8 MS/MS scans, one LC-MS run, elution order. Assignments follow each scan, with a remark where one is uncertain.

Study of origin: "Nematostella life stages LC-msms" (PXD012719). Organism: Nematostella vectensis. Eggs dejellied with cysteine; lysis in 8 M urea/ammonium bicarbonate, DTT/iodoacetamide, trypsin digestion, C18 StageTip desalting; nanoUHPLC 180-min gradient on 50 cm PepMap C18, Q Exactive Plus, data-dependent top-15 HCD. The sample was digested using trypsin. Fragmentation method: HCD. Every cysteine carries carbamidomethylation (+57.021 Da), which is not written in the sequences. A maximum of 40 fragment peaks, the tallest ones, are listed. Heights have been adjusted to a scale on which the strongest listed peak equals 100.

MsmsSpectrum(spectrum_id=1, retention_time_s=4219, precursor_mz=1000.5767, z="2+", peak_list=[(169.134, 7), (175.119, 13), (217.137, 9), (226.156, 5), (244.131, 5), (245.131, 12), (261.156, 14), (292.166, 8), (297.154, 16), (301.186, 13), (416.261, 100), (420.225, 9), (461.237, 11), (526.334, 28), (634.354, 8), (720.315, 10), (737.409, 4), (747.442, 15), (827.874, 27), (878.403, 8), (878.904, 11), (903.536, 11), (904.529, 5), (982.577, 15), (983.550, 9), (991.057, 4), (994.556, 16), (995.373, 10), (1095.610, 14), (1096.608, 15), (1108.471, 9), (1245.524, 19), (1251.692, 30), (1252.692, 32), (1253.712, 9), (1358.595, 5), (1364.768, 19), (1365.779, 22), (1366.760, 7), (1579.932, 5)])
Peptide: YKQTLLGVTPEELPKGPK isolated at M+2, probability 90%
Explained intensity: 42% | Residues whose order the peaks leave open: Y1-K2, T4-L5, G7-V8, P10-L13, P14-K15, G16-K18
Assignments: y3 +GPK at 301.19, y5 +PK at 526.33, y9 at 994.56, y10 +T at 1095.61, y12 +GV at 1251.69, y13 +L at 1364.77, b2 +YK at 292.17, b3 +Q at 420.23, b5 +TL at 634.35, b6 +L at 747.44, b8 +GV at 903.54, y2-18 at 226.16, prec-17(2+) at 991.06, y10 iso1 at 1096.61, y12 iso1 at 1252.69, y13 iso1 at 1365.78

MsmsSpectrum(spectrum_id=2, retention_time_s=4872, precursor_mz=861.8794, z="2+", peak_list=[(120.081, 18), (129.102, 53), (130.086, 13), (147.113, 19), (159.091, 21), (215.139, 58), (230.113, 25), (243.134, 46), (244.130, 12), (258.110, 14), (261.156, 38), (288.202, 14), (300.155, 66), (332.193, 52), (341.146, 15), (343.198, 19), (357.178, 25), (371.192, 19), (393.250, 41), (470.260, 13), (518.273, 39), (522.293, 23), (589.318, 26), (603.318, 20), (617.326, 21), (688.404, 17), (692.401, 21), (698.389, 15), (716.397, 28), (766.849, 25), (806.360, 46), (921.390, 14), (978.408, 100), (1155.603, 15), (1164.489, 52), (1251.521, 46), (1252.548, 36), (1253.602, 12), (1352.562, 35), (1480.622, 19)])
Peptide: LEGATSWGDGCAWANK, probability 99%
Explained intensity: 68% | Cleavage: one end was not made by the enzyme | Residues whose order the peaks leave open: L1-E2, G10-A12
Assignments: y1 +K at 147.11, y2 +N at 261.16, y3 +A at 332.19, y4 +W at 518.27, y7 +GCA at 806.36, y8 +D at 921.39, y9 +G at 978.41, y10 +W at 1164.49, y11 +S at 1251.52, y12 +T at 1352.56, y14 +GA at 1480.62, b2 +LE at 243.13, b3 +G at 300.16, b4 +A at 371.19, y1-18 at 129.10, y1-17 at 130.09, y2-17 at 244.13, a2 at 215.14, a4 at 343.20, int. GAT at 230.11, int. EGA at 258.11, W immonium at 159.09

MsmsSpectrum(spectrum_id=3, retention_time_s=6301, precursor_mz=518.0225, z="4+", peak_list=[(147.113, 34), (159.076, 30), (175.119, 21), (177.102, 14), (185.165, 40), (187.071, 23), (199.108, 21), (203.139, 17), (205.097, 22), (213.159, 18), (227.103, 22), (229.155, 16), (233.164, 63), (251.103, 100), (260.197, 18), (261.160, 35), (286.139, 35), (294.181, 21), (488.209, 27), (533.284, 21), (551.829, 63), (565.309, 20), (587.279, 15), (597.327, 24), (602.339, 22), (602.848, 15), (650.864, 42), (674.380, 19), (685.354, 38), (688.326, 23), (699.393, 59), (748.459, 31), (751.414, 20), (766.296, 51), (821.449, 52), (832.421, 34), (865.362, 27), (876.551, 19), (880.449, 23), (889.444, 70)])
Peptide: DYTRDDVTPEKFLEVLK isolated at M+1, probability 99%
Explained intensity: 31% | Residues whose order the peaks leave open: D1-Y2, T3-D6, P9-E10, F12-V15
Assignments: y1 +K at 147.11, y2 +L at 260.20, y6 at 748.46, y7 +K at 876.55, y9(2+) +PE at 551.83, y15(3+) at 597.33, b6 at 766.30, b7 +V at 865.36, a2 at 251.10, int. TRDD at 488.21

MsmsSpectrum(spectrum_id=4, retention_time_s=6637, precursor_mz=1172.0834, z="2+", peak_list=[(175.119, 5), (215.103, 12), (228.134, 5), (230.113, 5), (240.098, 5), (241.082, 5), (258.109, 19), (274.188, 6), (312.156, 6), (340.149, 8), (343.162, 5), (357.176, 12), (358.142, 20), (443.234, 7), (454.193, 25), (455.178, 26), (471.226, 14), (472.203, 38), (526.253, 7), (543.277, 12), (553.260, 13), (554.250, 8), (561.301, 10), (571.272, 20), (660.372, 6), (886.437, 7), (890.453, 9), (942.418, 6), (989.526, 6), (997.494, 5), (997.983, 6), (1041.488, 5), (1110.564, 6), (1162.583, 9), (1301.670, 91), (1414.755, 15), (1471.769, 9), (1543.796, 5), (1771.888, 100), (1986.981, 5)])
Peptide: QEVDVPMEIPSQVTEVSAEVR isolated at M+1, probability 99%
Explained intensity: 89% | Residues whose order the peaks leave open: Q1-E2, P6-M7, P10-Q12, T14-E15, S17-E19
Assignments: y1 +R at 175.12, y2 +V at 274.19, y5 +SAE at 561.30, y6 +V at 660.37, y8 +TE at 890.45, y9 +V at 989.53, y12 +PSQ at 1301.67, y13 +I at 1414.76, y14 +E at 1543.80, y16 +PM at 1771.89, b2 +QE at 258.11, b3 +V at 357.18, b4 +D at 472.20, b5 +V at 571.27, b9 at 1041.49, b2-18 at 240.10, b2-17 at 241.08, b3-17 at 340.15, b4-18 at 454.19, b4-17 at 455.18, b5-18 at 553.26, b5-17 at 554.25, a2 at 230.11, a5 at 543.28, prec-18(2+) at 1162.58, int. VD at 215.10, int. QV at 228.13, int. DVP at 312.16, int. PME at 358.14, int. PMEI at 471.23

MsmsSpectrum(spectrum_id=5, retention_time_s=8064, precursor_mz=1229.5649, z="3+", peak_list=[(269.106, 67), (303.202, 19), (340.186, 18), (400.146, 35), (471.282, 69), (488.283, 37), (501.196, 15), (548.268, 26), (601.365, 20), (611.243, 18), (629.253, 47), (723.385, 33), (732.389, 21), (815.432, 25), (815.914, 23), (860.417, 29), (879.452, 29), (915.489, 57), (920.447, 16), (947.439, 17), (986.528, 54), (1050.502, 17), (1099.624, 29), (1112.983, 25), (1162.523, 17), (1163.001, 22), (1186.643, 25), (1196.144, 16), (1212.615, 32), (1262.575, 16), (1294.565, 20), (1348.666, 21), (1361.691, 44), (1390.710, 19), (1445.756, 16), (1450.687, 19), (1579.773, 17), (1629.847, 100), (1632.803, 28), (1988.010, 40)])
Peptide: MHMTQPDEKYPYTEGLMGDVMMLAGQEIGQVGK isolated at M+2, probability 90%
Explained intensity: 39% | Residues whose order the peaks leave open: M1-H2, P6-M17, G18-D19, M21-L23, G25-E27, G29-Q30, V31-K33
Assignments: y3 +VGK at 303.20, y5 +GQ at 488.28, y6 +I at 601.37, y9 +GQE at 915.49, y10 +A at 986.53, y13 +MML at 1361.69, y16 +GDV at 1632.80, b2 +MH at 269.11, b3 +M at 400.15, b4 +T at 501.20, b5 +Q at 629.25, b19(2+) at 1112.98, b5-18 at 611.24

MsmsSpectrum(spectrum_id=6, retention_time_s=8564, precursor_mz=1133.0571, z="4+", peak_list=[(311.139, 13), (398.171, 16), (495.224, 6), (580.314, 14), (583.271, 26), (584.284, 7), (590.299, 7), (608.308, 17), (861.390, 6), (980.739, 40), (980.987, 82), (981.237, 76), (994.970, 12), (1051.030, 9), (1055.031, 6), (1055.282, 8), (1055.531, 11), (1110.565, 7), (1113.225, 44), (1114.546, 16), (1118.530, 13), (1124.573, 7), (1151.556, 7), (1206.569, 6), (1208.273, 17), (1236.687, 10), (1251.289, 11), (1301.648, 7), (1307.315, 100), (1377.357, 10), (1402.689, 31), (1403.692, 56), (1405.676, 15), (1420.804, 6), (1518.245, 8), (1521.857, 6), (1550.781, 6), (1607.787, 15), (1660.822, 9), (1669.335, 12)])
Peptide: FYSPIPAEGLDPEVAEALITRPGDREDELLDISQELEDER isolated at M+2, probability 90%
Explained intensity: 54% | Residues whose order the peaks leave open: F1-Y2, P6-A7, G9-L10, P12-D24, R25-D31, I32-R40
Assignments: y9 at 1118.53, y16(2+) at 994.97, y29(2+) at 1669.34, y29(3+) at 1113.23, y30(3+) +D at 1151.56, y32(3+) +GL at 1208.27, y33(3+) +E at 1251.29, y35(3+) +PA at 1307.32, y37(3+) +PI at 1377.36, y38(4+) +S at 1055.03, b2 +FY at 311.14, b3 +S at 398.17, b4 +P at 495.22, b5 +I at 608.31, y29-17(2+) at 1660.82, b5-18 at 590.30, b26-18(2+) at 1403.69, a5 at 580.31, int. PAEGLD at 583.27, y38(4+) iso1 at 1055.28, y38(4+) iso2 at 1055.53

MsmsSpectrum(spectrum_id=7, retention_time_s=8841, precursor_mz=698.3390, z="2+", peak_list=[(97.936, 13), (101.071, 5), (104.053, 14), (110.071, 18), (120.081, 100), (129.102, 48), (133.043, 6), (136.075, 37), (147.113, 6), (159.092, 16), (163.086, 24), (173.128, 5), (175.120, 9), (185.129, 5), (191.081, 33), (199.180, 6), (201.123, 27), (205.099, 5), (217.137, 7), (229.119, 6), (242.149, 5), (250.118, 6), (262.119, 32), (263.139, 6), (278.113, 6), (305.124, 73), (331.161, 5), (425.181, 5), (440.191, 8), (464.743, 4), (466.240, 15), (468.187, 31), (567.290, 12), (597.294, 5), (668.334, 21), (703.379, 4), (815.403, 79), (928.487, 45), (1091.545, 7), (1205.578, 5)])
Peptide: (+43.01)-FNYIFTTGFSR, probability 90%
Explained intensity: 67% | Residues whose order the peaks leave open: G8-S10
Assignments: y1 +R at 175.12, y4 +GFS at 466.24, y5 +T at 567.29, y6 +T at 668.33, y7 +F at 815.40, y8 +I at 928.49, y8(2+) at 464.74, y9 +Y at 1091.55, b1 +(+43.01)-F at 191.08, b2 +N at 305.12, b3 +Y at 468.19, a1 at 163.09, a3 at 440.19, int. NY-28 at 250.12, int. NY at 278.11, F immonium at 120.08, Y immonium at 136.08

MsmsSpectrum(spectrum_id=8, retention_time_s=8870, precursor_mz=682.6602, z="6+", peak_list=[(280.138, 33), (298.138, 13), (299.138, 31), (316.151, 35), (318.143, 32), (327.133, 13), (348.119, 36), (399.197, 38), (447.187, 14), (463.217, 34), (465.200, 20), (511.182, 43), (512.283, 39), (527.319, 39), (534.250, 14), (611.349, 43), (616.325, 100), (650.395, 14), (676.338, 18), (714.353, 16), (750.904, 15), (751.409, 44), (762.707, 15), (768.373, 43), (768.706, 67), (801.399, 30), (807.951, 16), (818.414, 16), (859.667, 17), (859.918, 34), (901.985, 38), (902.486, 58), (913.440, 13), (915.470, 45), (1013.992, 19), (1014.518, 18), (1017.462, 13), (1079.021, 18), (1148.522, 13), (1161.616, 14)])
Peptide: DNYYVDDIKDIADFVFEMDKQTYGHDNLIVIHDK isolated at M+2, probability 50%; DN(+0.98)YYVDDIKDIADFVFEMDKQTYGHDNLIVIHDK isolated at M+1, probability 5%
Deamidation and a 13C precursor both add about 1 Da.
Assignments for the first candidate: y3 +HDK at 399.20, y4 +I at 512.28, y5 +V at 611.35, y17(2+) at 1013.99, y17(3+) at 676.34, y19(3+) +FE at 768.37, y20(3+) +V at 801.40, y14-17(2+) at 818.41, y19(3+) iso1 at 768.71